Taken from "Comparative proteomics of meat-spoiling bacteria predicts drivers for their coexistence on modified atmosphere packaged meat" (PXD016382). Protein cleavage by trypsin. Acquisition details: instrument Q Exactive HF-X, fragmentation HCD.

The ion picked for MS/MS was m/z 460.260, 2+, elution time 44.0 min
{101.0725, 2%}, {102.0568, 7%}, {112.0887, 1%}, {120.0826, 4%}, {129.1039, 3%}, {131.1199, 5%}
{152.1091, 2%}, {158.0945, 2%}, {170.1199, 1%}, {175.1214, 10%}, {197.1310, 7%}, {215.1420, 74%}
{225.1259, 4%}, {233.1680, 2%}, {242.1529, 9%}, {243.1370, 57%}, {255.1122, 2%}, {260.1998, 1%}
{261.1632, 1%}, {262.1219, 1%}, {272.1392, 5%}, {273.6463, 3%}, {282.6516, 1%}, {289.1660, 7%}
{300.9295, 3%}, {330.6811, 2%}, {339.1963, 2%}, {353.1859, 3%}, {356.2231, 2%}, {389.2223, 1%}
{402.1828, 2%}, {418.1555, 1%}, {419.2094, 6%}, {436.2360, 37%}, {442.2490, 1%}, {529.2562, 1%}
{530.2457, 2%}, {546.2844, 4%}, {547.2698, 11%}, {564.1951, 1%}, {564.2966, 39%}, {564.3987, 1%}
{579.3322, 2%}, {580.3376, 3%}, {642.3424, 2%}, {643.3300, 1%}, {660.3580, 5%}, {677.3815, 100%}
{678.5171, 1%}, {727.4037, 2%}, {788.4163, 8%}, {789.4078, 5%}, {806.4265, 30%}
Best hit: LELQFNR
Est. probability: 99%
Modifications: none
Elemental formula: C41H66N12O12
Calculated monoisotopic mass: 918.4923 Da
Backbone bonds with an ion: 6 of 6
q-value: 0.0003
Precursor neutral mass: 918.505 Da
Order not fixed by the main ion series: none
Peak identities:
101.0725	immonium Q
102.0568	immonium E
112.0887	immonium R-NH3
120.0826	immonium F
158.0945	y1-NH3
175.1214	y1
215.1420	a2
225.1259	b2-H2O
242.1529	int. LQ
243.1370	b2
262.1219	int. FN
272.1392	y2-NH3
282.6516	y4++
289.1660	y2
330.6811	y5-NH3++
339.1963	y5++
356.2231	b3
389.2223	int. LQF
419.2094	y3-NH3
436.2360	y3
546.2844	y4-H2O
547.2698	y4-NH3
564.2966	y4
660.3580	y5-NH3
677.3815	y5
788.4163	y6-H2O
806.4265	y6